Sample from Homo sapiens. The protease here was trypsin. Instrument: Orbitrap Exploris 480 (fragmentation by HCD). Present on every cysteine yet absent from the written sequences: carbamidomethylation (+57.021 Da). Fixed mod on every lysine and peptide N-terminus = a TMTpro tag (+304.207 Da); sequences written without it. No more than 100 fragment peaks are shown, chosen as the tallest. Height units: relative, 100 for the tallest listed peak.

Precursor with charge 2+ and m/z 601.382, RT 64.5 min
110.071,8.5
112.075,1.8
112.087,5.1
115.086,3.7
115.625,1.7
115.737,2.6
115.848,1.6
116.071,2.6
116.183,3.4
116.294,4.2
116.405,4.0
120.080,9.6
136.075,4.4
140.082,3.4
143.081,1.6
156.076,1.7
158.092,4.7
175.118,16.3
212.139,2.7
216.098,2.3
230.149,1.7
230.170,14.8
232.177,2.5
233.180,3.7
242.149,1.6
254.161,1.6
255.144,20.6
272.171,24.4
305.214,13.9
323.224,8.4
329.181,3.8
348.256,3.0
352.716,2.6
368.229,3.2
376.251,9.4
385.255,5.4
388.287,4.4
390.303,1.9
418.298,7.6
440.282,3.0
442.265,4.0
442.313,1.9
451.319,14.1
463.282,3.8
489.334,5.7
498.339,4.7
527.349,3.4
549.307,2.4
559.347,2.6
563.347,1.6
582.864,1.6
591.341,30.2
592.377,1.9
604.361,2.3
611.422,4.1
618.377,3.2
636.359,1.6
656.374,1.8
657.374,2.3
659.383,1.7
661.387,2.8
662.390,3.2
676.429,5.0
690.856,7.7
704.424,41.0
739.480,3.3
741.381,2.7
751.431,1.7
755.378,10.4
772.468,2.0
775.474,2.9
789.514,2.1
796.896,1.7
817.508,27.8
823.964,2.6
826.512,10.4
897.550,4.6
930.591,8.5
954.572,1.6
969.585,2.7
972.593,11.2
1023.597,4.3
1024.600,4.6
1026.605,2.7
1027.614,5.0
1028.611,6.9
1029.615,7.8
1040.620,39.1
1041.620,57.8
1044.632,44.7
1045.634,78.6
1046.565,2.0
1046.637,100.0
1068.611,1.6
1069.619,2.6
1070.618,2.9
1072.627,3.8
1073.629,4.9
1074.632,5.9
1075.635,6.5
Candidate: ASQIIIPR
ID confidence: 0.99
Mods: only the fixed ones
Elemental formula: C48[13C]7H97N13[15N]2O14
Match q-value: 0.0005
Source protein: Integrin alpha-1 (ITGA1, P56199)
Order taken from the database: none
Peak assignments: 112.087 is imm(R-NH3), 158.092 is y1-NH3, 175.118 is y1, 254.161 is y2-H2O, 255.144 is y2-NH3, 272.171 is y2, 305.214 is tag ion, 329.181 is int SQI, 348.256 is a1, 368.229 is y3-NH3, 376.251 is b1, 385.255 is y3, 442.265 is int SQII, 463.282 is b2, 498.339 is y4, 563.347 is a3, 591.341 is b3, 592.377 is p-H2O^2, 611.422 is y5, 676.429 is a4, 704.424 is b4, 739.480 is y6, 789.514 is a5, 817.508 is b5, 826.512 is y7, 930.591 is b6